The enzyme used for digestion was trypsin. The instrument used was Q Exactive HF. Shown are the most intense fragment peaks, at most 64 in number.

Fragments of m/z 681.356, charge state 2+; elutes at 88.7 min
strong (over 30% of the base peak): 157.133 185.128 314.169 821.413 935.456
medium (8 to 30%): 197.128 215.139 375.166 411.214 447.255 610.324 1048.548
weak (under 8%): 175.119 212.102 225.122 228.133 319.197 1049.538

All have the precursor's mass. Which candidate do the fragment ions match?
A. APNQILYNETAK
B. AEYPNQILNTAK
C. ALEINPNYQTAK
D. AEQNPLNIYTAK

C.

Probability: 99%
Ions assigned:
- 157.133: a2
- 185.128: b2
- 212.102: int(NP)
- 228.133: int(IN)
- 314.169: b3
- 319.197: y3
- 375.166: int(PNY)
- 411.214: y7++
- 447.255: y4
- 610.324: y5
- 821.413: y7
- 935.456: y8
- 1048.548: y9